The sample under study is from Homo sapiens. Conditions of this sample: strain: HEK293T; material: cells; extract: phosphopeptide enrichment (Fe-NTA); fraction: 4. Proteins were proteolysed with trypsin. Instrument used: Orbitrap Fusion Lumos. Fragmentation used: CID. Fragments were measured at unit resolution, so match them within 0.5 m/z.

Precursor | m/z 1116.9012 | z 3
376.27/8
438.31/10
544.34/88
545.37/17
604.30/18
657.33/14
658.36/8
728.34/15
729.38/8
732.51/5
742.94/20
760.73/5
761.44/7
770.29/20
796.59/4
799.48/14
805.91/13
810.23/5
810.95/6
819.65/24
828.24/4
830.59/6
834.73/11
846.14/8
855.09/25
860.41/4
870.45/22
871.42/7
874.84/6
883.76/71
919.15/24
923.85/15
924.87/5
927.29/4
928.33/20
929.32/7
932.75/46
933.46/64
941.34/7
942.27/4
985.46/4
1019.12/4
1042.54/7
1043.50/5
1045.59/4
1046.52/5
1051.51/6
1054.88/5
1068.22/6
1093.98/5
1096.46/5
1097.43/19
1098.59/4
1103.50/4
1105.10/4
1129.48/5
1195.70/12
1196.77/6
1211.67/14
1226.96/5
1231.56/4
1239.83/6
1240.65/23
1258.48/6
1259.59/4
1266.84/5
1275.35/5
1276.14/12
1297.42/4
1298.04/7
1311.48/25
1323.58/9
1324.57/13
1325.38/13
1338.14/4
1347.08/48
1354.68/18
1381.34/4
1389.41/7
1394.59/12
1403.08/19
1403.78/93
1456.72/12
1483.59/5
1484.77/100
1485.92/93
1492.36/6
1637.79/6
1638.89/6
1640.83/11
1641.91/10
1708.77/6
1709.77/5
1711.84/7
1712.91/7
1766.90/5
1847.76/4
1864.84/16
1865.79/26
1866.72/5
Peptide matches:
1. [+229.1629]-HAPS[+79.9663]PEPAVQGTGVAGVPEESGDAAAIPAK[+229.1629] - 0.95
Modifications: a TMT 6/10/11-plex tag on the N-terminus, phosphorylation on S4 and a TMT 6/10/11-plex tag on K30; Calculated mass: 3347.6804 Da; Precursor mass error: +0.4 ppm; Intensity explained: 68%; Bond coverage: 17 of 29; Protein match: Uracil-DNA glycosylase (UNG, P13051); Protein positions: 20-49; Protein's organism: Homo sapiens; Order not fixed by the main ion series: H1-A2, P3-S4, P5-E6, P7-A8, V9-Q10, G11-V14, G16-V17, P18-E19, G22-D23, P28-A29
Fragment annotation: 376.27 = y1+ | 438.31 = b2+ | 544.34 = y3+ | 545.37 = y3+ 13C | 604.30 = b4-H3PO4+ | 657.33 = y4+ | 658.36 = y4+ 13C | 728.34 = y5+ | 729.38 = y5+ 13C | 742.94 = y13++ | 770.29 = b14-H3PO4++ or b13++ | 799.48 = y6+ | 805.91 = b15-H3PO4++ | 819.65 = b14++ | 834.73 = b16-H3PO4++ | 855.09 = b15++ | 870.45 = y7+ | 871.42 = y7+ 13C | 883.76 = b16++ or b17-H3PO4++ | 923.85 = b17-H2O++ | 928.33 = b6+ | 929.32 = b6+ 13C | 933.46 = b17++ | 1042.54 = y9+ | 1043.50 = y9+ 13C | 1096.46 = b8+ | 1097.43 = b9-H3PO4+ | 1098.59 = b9-H3PO4+ 13C | 1105.10 = b21-H3PO4++ | 1129.48 = y10+ | 1240.65 = y11-H2O+ | 1258.48 = y11+ | 1259.59 = y11+ 13C | 1298.04 = b26-H3PO4++ | 1311.48 = b25++ | 1323.58 = b10+ | 1324.57 = y26++ | 1347.08 = b26++ | 1394.59 = b27-NH3++ or b27-H2O++ | 1403.08 = b27++ | 1484.77 = y13+ | 1485.92 = y13+ 13C | 1637.79 = b14+ | 1638.89 = b14+ 13C | 1640.83 = y15+ | 1641.91 = y15+ 13C | 1708.77 = b15+ | 1709.77 = b15+ 13C | 1711.84 = y16+ | 1712.91 = y16+ 13C | 1766.90 = b17-H3PO4+ | 1864.84 = b17+